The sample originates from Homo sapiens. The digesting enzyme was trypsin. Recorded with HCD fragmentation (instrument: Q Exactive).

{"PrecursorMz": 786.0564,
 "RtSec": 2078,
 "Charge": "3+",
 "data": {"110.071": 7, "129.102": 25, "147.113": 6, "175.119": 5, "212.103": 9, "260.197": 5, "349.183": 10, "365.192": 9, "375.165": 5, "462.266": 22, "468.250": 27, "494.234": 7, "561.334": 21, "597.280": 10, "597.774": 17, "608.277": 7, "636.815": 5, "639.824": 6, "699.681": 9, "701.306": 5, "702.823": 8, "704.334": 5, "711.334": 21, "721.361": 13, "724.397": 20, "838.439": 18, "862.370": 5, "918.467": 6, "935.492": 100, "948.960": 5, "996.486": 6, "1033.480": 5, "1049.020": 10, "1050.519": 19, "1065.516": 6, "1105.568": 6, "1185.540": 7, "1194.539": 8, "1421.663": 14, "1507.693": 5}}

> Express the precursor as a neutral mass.
Subtract 1.00728 from the m/z and multiply the result by 3: 2355.147 Da.

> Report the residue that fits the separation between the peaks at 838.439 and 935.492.
The gap is 97.053, which matches proline (P), residue mass 97.053.

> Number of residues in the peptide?
21 amino acid residues.

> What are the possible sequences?
LNHENLKGGDDLDPNYVLSSR [almost certain, 99%]

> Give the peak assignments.
y8 935.49; y8++ 468.25; y4 462.27; y5 561.33; b13++ 711.33; y6 724.40; y9 1050.52; y7 838.44; b13 1421.66; b6 721.36; b11++ 597.28; y3 349.18; int(PN) 212.10; b3 365.19; b13-NH3++ 702.82; imm H 110.07; b5 608.28; b4 494.23; y18++ 996.49; y8-NH3 918.47; y11++ 639.82; y1 175.12; int(PNY) 375.17; b6-NH3 704.33; y14 1507.69